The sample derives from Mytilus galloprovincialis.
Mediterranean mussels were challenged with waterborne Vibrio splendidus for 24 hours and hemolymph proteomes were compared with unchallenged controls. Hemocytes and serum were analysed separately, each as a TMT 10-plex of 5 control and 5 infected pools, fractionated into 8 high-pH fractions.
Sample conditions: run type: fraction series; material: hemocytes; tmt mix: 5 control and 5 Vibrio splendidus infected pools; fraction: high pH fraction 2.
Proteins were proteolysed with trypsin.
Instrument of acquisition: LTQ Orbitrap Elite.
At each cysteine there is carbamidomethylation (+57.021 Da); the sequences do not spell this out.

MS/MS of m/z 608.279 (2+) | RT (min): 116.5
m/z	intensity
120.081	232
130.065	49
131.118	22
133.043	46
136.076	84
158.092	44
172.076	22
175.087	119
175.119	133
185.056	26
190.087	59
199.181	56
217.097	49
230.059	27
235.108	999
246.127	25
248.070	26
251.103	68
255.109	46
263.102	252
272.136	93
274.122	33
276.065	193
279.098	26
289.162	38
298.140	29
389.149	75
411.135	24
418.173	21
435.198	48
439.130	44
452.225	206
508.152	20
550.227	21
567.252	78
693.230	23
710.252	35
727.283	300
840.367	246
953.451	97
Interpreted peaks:
175.119 → y1 +R
289.162 → y2 +N
452.225 → y3 +Y
567.252 → y4 +D
727.283 → y5 +C
840.367 → y6 +L
953.451 → y7 +L
263.102 → b2 +DF
158.092 → y1-NH3
272.136 → y2-NH3
435.198 → y3-NH3
550.227 → y4-NH3
710.252 → y5-NH3
235.108 → a2
246.127 → int. LC-CO
248.070 → int. CD-CO
251.103 → int. DY-CO
274.122 → int. LC
276.065 → int. CD
279.098 → int. DY
389.149 → int. LCD
439.130 → int. CDY
120.081 → imm. F
133.043 → imm. C(cam)
136.076 → imm. Y
Candidates, best first:
1. DFLLCDYNR	secure
Mods: only the fixed ones | Source protein: F-actin-capping protein subunit beta (MGAL_10B051770, A0A8B6EAL5) | Location: 58-66 | Protein's organism: Mytilus galloprovincialis | Stretches of unproven order: D1-F2